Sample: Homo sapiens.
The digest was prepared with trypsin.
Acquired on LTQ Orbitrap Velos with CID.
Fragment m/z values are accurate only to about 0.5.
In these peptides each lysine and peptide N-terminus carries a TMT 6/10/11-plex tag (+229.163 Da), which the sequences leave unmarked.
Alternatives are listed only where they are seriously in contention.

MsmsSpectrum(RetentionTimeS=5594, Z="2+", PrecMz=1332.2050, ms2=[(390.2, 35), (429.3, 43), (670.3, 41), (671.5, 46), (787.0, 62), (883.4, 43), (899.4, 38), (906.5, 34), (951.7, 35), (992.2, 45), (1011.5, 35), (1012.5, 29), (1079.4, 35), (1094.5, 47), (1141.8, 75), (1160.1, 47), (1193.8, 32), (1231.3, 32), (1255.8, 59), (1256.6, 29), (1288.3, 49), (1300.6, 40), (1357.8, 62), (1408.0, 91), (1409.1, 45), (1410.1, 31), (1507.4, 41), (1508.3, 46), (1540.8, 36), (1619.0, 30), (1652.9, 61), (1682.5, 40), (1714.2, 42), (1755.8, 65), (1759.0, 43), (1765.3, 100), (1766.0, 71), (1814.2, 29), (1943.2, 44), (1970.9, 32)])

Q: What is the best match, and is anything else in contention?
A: NPEEAELEDTLNQVMVVFK
Posterior probability: 0.99

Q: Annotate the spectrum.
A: {"y13+": 1765.3, "y10+": 1408.0, "b8+": 1141.8, "b10+": 1357.8, "y10+ iso1": 1409.1, "b15+": 1943.2, "y13++": 883.4, "b6+": 899.4, "y6+": 951.7, "y8+": 1193.8}

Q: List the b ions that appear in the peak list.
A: b6, b8, b10 and b15.